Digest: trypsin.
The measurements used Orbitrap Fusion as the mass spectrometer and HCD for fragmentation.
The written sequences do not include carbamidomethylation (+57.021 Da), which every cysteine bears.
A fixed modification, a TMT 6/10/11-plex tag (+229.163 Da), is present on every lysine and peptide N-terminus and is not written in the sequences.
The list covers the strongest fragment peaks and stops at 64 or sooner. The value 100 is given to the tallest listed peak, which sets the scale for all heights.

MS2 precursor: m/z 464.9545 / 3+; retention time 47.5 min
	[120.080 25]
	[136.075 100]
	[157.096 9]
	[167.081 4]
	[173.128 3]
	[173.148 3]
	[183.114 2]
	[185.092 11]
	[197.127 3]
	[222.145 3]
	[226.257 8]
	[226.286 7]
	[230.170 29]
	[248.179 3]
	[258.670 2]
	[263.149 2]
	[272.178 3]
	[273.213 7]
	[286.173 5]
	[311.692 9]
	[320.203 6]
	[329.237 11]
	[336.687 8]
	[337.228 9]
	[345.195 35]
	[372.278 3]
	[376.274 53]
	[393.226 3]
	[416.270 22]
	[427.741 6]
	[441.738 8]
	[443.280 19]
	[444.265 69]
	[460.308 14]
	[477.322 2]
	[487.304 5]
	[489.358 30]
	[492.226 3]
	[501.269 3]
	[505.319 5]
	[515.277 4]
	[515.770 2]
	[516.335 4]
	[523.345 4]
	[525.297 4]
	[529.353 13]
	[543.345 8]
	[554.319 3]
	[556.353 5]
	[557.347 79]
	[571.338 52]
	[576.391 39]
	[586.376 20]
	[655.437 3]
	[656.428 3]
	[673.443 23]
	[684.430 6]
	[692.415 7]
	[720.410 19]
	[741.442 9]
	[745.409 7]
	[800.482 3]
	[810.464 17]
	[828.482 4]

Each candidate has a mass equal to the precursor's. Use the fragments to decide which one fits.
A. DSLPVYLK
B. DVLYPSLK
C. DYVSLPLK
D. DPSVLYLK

It is B, DVLYPSLK. b and y ions matched: 4 for A, 9 for B, 3 for C and 4 for D.

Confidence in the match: 0.99
Fragment annotation: 376.274 = y_1 | 489.358 = y_2 | 576.391 = y_3 | 673.443 = y_4 | 337.228 = y_4²⁺ | 345.195 = b_1 | 444.265 = b_2 | 557.347 = b_3 | 720.410 = b_4 | 655.437 = y_4-H2O | 416.270 = a_2 | 529.353 = a_3 | 692.415 = a_4 | 157.096 = internal PS-CO | 167.081 = internal PS-H2O | 185.092 = internal PS | 136.075 = imm Y | 230.170 = whole tag